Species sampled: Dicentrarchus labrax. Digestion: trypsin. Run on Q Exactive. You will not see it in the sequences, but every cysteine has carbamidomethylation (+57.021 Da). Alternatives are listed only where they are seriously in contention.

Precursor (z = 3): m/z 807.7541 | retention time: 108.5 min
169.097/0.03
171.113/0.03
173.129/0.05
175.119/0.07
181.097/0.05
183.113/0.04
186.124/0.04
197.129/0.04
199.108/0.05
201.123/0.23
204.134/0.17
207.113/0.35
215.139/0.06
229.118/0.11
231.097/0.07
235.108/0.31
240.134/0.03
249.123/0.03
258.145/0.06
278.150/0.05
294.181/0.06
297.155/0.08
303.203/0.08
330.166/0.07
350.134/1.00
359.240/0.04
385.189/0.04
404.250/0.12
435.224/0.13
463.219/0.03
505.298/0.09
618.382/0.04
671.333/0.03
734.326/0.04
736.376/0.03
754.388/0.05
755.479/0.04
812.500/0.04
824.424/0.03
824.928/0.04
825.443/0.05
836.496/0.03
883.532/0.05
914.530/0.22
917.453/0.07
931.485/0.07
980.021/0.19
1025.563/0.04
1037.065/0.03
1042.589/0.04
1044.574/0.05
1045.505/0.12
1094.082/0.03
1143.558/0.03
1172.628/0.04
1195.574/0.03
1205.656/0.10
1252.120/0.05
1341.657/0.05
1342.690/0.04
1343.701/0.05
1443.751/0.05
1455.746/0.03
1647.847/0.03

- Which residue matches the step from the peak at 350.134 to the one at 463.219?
  Gap 113.085: leucine or isoleucine (L/I), residue mass 113.084.

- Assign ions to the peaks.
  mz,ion
350.13,b(3)
207.11,a(2)
235.11,b(2)
201.12,int TV
914.53,y(9)
980.02,y(18)^2+
204.13,y(2)
435.22,a(4)
404.25,y(4)
229.12,int DL
1205.66,y(11)
505.30,y(5)
297.16,int QPA
303.20,y(3)
931.49,y(17)^2+
258.15,int TVG
215.14,int TL
199.11,int PT
173.13,int TV-CO
1443.75,y(13)
181.10,int PT-H2O
1025.56,y(10)-NH3
183.11,int TV-H2O
197.13,int TL-H2O
618.38,y(6)
824.93,y(15)^2+ M+1
1042.59,y(10)
186.12,y(2)-H2O
240.13,int TVG-H2O
249.12,int FT
463.22,b(4)
169.10,int PA
1094.08,y(20)^2+
824.42,y(15)^2+
171.11,int LG
1647.85,y(15)

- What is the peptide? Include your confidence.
  YADLPTLGFTHYQPAQLTTVGK
Certainty: very high
Runners-up: none found

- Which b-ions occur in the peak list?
  b2, b3 and b4.

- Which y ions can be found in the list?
  y2, y3, y4, y5, y6, y9, y10, y11, y13, y15, y17, y18 and y20.

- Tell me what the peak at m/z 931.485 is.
  You are looking at y(17)^2+ at m/z 931.485, which corresponds to the last 17 residues (TLGFTHYQPAQLTTVGK), charge 2+.